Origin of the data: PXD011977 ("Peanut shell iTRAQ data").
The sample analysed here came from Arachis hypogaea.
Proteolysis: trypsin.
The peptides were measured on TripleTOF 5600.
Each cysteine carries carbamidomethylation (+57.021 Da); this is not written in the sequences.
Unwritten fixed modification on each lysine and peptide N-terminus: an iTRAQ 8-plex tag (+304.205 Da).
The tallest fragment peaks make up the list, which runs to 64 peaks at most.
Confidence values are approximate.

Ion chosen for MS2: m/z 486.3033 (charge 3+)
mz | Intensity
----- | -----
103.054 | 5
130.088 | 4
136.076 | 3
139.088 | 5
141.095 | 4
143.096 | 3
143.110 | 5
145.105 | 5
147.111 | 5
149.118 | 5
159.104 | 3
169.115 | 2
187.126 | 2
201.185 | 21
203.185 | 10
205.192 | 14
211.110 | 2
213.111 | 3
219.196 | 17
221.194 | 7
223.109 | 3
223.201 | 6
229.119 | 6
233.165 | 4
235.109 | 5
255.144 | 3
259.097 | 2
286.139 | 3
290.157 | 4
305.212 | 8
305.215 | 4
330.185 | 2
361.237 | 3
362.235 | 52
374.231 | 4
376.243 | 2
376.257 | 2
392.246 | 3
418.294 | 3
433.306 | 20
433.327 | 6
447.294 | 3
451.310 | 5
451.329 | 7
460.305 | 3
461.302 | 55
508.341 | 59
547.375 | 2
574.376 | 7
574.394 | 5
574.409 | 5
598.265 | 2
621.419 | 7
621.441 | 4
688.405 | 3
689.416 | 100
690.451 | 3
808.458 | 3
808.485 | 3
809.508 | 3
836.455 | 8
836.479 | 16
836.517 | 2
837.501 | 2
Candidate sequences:
1) GVLDFLGK (99%)
Modified residues: only the fixed ones | Elemental formula: C54[13C]14H113N15[15N]2O17 | Calculated mass: 1455.8911 Da | Precursor error: -2.1 ppm | Matched intensity: 59% | Bonds covered: 7 of 7 | Neutral mass: 1455.888 Da | Stretches of unproven order: none
Ion assignments: internal LD (229.119); intact tag (305.212); b1 (362.235); y4-NH3++ (376.243); a2 (433.306); y1 (451.310); b2 (461.302); y2 (508.341); b3 (574.394); y3 (621.419); b4 (689.416); a5 (808.485); b5 (836.479)